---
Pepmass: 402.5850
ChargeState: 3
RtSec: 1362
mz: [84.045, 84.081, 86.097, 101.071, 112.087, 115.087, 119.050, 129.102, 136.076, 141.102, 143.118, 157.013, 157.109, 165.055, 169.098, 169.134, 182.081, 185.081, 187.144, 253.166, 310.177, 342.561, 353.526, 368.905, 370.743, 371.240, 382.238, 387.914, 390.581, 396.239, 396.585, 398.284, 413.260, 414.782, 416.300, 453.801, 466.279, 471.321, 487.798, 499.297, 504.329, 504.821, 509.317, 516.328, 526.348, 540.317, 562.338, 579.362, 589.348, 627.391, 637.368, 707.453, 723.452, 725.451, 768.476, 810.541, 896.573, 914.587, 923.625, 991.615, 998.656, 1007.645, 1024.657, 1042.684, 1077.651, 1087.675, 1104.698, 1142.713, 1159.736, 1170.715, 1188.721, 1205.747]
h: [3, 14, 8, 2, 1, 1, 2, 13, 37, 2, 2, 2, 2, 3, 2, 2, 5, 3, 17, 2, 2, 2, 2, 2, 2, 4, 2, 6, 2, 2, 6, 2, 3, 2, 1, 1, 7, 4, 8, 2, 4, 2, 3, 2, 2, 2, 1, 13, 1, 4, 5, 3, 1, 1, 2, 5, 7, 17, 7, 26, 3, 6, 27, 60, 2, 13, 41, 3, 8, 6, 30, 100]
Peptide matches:
* TLRQKIRKY	strong
Modifications: none
Formula: C54H96N18O13
Error: -6.0 ppm
Matched intensity: 63%
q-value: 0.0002
Neutral mass: 1204.733 Da
Stretches of unproven order: none
Annotation:
ion	m/z
imm(Q-NH3)	84.045
imm(K-NH3)	84.081
imm(L/I)	86.097
imm(Q)	101.071
imm(R-NH3)	112.087
imm(Y)	136.076
y(1)	182.081
a(2)	187.144
y(2)	310.177
y(8)+++	368.905
b(6)++	370.743
b(3)	371.240
p-H2O+++	396.585
int(RQK)	413.260
y(3)	466.279
y(7)-NH3++	487.798
b(4)	499.297
b(8)-NH3++	504.329
int(LRQK)	526.348
y(4)-NH3	562.338
y(4)	579.362
b(5)	627.391
y(5)	707.453
b(6)-NH3	723.452
b(7)	896.573
y(7)	991.615
b(8)-NH3	1007.645
b(8)	1024.657
y(8)-NH3	1087.675
y(8)	1104.698
p	1205.747

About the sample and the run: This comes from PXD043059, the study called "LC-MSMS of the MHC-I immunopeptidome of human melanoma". Sample source (organism): Homo sapiens. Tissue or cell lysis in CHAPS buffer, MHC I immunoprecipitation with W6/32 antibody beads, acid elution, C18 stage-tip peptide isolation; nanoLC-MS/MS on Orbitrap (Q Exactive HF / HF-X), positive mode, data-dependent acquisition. Sample details: extract: MHC class I immunoprecipitated peptides. Peptides analyzed as is, no protease digest.